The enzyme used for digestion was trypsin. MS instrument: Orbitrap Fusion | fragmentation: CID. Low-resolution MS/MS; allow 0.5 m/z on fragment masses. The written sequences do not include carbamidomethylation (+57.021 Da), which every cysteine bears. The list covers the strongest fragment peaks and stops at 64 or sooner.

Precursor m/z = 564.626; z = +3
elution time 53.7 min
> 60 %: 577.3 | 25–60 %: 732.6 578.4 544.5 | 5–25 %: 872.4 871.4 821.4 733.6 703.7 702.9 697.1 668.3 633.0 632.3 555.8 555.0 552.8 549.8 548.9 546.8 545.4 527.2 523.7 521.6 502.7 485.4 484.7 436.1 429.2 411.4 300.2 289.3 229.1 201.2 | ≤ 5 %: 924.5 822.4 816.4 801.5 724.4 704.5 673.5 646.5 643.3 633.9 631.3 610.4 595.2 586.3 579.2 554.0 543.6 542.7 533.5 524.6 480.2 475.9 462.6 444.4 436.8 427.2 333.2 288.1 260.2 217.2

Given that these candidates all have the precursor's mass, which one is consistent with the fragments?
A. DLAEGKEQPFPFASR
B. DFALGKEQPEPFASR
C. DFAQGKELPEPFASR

Option A. Matched fragment ions of the b and y series: 16 for A, 6 for B and 6 for C.

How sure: 99%
Explained peaks: 577.3 = y5, 732.6 = y13++, 578.4 = y5 M+1, 697.1 = y12++, 411.4 = y7++, 632.3 = y11++, 289.3 = y5++, 229.1 = b2, 484.7 = b9++, 871.4 = b8, 436.1 = b8++, 201.2 = a2, 872.4 = b8 M+1, 300.2 = b3, 821.4 = y7, 429.2 = b4, 724.4 = y6, 333.2 = y3, 480.2 = y4